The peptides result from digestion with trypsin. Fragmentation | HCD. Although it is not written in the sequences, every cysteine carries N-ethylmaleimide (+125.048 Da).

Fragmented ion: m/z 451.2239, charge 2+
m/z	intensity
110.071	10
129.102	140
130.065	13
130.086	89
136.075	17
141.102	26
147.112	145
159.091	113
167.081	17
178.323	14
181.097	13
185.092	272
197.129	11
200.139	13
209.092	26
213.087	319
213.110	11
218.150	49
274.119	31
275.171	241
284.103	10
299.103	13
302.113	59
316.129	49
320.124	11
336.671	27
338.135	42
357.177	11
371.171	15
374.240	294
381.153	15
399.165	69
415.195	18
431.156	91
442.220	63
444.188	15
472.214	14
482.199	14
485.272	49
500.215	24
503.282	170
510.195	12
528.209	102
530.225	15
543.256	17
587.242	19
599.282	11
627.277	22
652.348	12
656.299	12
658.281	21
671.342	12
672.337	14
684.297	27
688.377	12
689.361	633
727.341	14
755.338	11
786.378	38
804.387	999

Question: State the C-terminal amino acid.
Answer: The residue is lysine (K).

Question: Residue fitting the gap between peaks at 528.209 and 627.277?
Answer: It works out to 99.068, which fits valine (V) (residue mass 99.068).

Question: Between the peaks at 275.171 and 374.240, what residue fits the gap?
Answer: The match is valine (V): gap 99.069, residue mass 99.068.

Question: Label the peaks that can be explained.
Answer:
129.102  y1-H2O
130.086  y1-NH3
147.112  y1
159.091  imm(W)
185.092  a2
200.139  y2-H2O
213.087  b2
218.150  y2
274.119  DW-CO internal
275.171  y3
302.113  DW internal
316.129  WE internal
336.671  y6-NH3(2+)
357.177  EVGA internal
371.171  a3
374.240  y4
381.153  b3-H2O
399.165  b3
415.195  WEV internal
431.156  DWE internal
442.220  precursor-H2O(2+)
485.272  y5-H2O
500.215  a4
503.282  y5
510.195  b4-H2O
528.209  b4
530.225  DWEV internal
599.282  a5
627.277  b5
656.299  a6
672.337  y6-NH3
684.297  b6
689.361  y6
727.341  a7
755.338  b7
786.378  y7-H2O
804.387  y7

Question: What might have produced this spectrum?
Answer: PDWEVGAK, 0.99